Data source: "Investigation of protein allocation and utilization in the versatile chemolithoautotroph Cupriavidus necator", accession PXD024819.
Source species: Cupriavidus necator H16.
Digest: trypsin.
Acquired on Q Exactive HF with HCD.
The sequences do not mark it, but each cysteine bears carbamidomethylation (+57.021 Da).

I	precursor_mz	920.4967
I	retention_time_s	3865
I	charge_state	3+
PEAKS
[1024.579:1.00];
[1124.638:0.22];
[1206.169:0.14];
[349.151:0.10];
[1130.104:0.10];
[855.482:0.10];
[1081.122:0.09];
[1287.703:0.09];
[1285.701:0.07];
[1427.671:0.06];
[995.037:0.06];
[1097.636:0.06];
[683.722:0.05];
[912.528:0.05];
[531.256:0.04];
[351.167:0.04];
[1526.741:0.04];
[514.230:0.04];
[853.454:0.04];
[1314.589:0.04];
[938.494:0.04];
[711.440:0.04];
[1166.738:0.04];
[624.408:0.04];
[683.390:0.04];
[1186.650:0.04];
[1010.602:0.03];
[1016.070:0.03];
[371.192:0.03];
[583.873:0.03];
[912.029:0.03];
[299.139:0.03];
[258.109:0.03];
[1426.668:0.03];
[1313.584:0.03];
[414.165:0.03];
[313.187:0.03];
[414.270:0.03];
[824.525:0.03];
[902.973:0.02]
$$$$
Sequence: GQYYSLPQLGEELDVAVGRLPVSIR
Est. probability: 0.90
Chemical formula: C124H199N33O38 | Calculated mass: 2758.4654 Da | Precursor mass error: +1.0 ppm | Matched intensity: 64% | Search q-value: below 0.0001 | From protein: Aconitate hydratase (acnA, Q0K8F1) | Location: 20-44
Peaks accounted for: 1166.738 (y11) | 583.873 (y11^2) | 855.482 (y16^2) | 912.029 (y17^2) | 1024.579 (y19^2) | 1081.122 (y20^2) | 1124.638 (y21^2) | 1206.169 (y22^2) | 1287.703 (y23^2) | 349.151 (b3) | 1016.070 (y19-NH3^2) | 414.165 (int YYS) | 912.528 (y17^2 13C)